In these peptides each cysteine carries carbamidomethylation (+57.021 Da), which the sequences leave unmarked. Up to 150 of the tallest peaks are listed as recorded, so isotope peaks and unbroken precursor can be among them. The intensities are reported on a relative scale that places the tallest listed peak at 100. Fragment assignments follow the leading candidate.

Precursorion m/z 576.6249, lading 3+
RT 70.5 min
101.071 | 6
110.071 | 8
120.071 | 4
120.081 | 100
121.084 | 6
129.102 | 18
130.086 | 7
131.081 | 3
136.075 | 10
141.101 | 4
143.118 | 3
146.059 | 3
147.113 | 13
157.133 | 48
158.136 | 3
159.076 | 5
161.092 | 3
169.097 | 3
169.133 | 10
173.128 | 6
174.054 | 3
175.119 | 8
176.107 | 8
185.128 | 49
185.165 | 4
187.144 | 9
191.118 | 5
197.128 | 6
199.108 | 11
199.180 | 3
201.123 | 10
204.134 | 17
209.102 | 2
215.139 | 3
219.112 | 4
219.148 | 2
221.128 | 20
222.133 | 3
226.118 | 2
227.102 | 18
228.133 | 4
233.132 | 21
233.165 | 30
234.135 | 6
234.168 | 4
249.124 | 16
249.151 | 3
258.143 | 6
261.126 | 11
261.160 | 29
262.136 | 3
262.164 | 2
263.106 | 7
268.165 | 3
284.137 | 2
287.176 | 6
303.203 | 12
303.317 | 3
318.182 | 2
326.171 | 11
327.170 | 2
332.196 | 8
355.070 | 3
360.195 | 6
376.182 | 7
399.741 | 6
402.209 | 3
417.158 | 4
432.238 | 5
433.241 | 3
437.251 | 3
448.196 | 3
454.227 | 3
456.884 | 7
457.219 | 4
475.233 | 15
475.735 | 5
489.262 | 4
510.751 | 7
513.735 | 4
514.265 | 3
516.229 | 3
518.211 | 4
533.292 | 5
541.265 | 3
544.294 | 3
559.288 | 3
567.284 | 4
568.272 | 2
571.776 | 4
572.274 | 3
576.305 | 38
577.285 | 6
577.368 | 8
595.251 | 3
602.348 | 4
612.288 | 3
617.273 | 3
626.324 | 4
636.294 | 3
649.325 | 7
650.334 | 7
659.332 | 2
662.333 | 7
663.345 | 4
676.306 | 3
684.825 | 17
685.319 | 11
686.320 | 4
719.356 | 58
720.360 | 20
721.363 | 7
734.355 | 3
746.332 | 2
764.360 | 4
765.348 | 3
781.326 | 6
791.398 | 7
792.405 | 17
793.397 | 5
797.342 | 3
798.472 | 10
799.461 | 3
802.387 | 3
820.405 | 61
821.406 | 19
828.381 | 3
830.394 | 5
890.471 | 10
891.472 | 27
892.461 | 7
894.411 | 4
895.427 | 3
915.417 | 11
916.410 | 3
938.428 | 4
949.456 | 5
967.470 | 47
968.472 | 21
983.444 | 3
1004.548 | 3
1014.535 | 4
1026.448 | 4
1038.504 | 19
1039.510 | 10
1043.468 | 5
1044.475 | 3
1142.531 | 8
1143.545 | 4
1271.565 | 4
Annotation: 147.11 = y1 +K | 262.14 = y2 +D | 376.18 = y3 +N | 489.26 = y4 +I | 626.32 = y5 +H | 828.38 = y7 +SD | 915.42 = y8 +S | 1043.47 = y9 +Q | 1142.53 = y10 +V | 571.78 = y10++ | 1271.57 = y11 +E | 636.29 = y11++ | 684.83 = y12++ +P | 456.88 = y12+++ | 734.36 = y13++ +V | 261.16 = b2 +IF | 129.10 = y1-H2O | 130.09 = y1-NH3 | 1026.45 = y9-NH3 | 513.74 = y9-NH3++ | 676.31 = y12-NH3++ | 233.17 = a2 | 326.17 = VPE internal | 454.23 = PEVQ internal | 101.07 = imm Q | 110.07 = imm H | 120.08 = imm F | 121.08 = imm F isotope | 234.17 = a2 isotope | 262.16 = b2 isotope | 457.22 = y12+++ isotope | 572.27 = y10++ isotope | 1044.48 = y9 isotope
Assignment: IFVPEVQSSDHINDK
Reliability: 0.99
Mods: none
Molecular formula: C76H118N20O26
Theoretical neutral mass: 1726.8526 Da
Precursor mass error: +0.1 ppm
Backbone bonds with an ion: 12 of 14
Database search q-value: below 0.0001
Order not fixed by the main ion series: I1-F2, S9-D10

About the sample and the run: The peptides result from digestion with trypsin. Dissociation method: HCD.